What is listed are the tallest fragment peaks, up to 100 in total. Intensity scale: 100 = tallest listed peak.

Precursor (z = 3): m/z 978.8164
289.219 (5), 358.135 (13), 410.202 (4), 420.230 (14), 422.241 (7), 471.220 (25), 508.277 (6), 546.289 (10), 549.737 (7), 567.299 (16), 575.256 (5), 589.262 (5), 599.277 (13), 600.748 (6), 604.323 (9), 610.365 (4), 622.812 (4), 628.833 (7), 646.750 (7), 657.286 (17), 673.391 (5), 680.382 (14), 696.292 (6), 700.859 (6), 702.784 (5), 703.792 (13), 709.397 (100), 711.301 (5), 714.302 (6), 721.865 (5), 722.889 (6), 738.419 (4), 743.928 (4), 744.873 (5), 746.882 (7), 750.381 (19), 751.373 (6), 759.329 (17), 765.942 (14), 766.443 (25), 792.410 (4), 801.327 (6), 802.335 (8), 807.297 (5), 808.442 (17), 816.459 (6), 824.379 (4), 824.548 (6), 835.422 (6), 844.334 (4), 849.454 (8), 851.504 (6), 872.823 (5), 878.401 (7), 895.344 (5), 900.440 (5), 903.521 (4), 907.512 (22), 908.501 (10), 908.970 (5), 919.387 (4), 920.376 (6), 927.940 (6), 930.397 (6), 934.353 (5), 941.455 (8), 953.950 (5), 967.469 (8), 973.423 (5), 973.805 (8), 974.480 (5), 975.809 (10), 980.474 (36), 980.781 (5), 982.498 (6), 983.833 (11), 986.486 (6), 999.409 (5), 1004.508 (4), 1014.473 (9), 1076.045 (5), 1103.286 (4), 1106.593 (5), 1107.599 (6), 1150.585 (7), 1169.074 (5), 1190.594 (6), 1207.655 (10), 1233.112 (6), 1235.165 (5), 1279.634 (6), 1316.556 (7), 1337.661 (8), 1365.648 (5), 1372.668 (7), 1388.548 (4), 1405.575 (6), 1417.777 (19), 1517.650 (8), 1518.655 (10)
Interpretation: DQNLQDSGASDC[+57.0215]LLPLTQAVQLFLC[+57.0215]K
Estimated probability: 99%
Modified residues: carbamidomethylation on C12 and carbamidomethylation on C25
Chemical formula: C125H204N34O43S2
Theoretical neutral mass: 2933.4263 Da
Mass error: +0.4 ppm
Stretches of unproven order: D1-N3, G8-L13, P15-L16, Q18-A19, L24-K26
Peak labels:
358.14	b3
420.23	y3
471.22	b4
567.30	y4
599.28	b5
604.32	y10^2
680.38	y5
696.29	b6-18
709.40	y12^2
714.30	b6
765.94	y13^2
766.44	y13^2+i
801.33	b7
808.44	y6
907.51	y7
999.41	b10-17
1106.59	y9
1107.60	y9+i
1207.66	y10
1337.66	y24-17^2
1417.78	y12
1517.65	b14
1518.66	b14+i

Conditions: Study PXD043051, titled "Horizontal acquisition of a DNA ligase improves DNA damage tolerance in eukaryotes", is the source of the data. Organism of origin: Adineta vaga. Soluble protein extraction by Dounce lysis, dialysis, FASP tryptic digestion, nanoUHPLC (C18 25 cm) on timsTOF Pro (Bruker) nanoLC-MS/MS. Sample details: material: whole animal soluble protein extract. Protein cleavage by trypsin. MS used: timsTOF Pro.